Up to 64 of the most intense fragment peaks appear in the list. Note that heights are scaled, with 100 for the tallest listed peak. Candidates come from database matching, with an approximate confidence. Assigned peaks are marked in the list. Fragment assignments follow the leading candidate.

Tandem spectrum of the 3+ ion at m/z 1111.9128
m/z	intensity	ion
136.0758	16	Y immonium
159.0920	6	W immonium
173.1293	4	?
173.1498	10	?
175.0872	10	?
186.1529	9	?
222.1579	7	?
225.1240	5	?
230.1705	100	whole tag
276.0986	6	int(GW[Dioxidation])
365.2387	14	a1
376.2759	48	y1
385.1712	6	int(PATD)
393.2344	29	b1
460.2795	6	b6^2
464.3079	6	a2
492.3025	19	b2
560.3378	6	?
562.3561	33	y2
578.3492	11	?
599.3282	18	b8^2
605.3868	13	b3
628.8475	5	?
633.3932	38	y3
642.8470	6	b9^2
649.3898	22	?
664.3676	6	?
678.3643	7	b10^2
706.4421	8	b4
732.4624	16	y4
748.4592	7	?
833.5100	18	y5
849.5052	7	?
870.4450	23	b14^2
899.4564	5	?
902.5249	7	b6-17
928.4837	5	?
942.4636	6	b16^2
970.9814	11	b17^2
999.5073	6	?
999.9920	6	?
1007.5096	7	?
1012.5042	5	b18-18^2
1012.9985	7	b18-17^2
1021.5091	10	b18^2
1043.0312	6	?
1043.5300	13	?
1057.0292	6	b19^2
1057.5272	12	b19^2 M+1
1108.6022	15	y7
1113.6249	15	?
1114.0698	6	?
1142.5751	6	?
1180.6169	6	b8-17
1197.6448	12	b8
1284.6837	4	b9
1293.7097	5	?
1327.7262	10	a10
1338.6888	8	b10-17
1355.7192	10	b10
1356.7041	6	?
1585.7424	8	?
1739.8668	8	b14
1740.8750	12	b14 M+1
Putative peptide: [TMT6plex]-YVLTGRYDSAPATDGSGTALGW[Dioxidation]TVAWK[TMT6plex] (prob. 90%)
Modifications: a TMT 6/10/11-plex tag on the N-terminus, dioxidation on W22 and a TMT 6/10/11-plex tag on K27; Chemical formula: C145[13C]8H231N35[15N]2O46; Theoretical neutral mass: 3332.7083 Da; Error: +2.5 ppm; Protein: Streptavidin (P22629); Species: Streptomyces avidinii

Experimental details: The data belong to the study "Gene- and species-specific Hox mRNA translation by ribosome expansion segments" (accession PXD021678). Origin (species): Mus musculus. The study asks how a stem-loop in the 5' UTR of mouse Hoxa9 mRNA recruits ribosomes through rRNA expansion segment ES9S. RNA-protein complexes were pulled down with 4xS1m-aptamer fusion RNAs (Hoxa9 elements P3 and P4 in C3H/10T1/2 cell lysate; Hoxa9 IRES180 and an unrelated viral IRES in E11.5 embryo lysate) against an aptamer-only control, and quantified by TMT 6plex. The sample: strain: C3H/10T1/2; material: cell lysate; extract: 4xS1m aptamer RNA pulldown, RNase A eluate. For digestion, trypsin was used. MS/MS on LTQ Orbitrap Elite, fragmentation by HCD.